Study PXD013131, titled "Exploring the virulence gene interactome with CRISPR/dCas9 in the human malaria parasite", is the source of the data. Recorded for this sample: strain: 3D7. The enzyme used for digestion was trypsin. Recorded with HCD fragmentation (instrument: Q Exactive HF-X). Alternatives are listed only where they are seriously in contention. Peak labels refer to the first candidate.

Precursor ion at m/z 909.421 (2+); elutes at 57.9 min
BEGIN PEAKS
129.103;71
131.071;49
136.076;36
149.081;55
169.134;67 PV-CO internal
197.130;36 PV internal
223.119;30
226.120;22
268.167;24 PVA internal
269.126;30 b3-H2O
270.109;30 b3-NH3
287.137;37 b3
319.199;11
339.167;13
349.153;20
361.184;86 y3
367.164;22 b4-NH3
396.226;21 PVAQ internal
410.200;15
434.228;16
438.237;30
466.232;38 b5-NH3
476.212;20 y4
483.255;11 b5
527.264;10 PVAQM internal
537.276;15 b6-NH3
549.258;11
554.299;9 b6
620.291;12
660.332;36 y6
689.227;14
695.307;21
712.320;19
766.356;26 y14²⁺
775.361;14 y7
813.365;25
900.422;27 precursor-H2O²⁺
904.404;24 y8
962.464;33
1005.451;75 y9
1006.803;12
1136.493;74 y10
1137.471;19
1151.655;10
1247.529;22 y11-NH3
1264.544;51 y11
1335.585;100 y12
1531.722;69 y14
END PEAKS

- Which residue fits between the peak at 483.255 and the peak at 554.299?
  The spacing of 71.044 matches alanine (A), whose residue mass is 71.037.

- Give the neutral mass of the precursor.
  1816.827 Da, which is the difference m/z − 1.00728 multiplied by 2.

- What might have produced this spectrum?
  1. QGTPVAQMTEDAIDGER | confident, 99%